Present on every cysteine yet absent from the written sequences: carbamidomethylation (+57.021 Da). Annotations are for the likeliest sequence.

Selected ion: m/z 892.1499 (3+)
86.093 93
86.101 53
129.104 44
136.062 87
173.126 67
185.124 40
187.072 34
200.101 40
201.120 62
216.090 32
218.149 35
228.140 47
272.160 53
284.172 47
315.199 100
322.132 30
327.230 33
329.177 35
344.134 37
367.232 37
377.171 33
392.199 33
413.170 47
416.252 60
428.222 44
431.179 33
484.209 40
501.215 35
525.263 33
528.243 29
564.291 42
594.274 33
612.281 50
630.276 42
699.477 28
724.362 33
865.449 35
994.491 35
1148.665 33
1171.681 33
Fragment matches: 218.149 = y2, 315.199 = y3, 416.252 = y4, 201.120 = b2, 431.179 = b4, 630.276 = b6, 724.362 = y14-NH3++, 413.170 = b4-H2O, 484.209 = b5-H2O, 173.126 = a2, 272.160 = int(GLT)
Sequence: SLDDAQIALAVINTTYASQIGLTPAK
How sure: 0.60
Measured neutral mass: 2673.428 Da

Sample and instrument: The origin of the sample is Klebsiella pneumoniae. The sample: extract: phosphopeptide enrichment. Proteins were proteolysed with trypsin. The peptides were measured on TripleTOF 5600.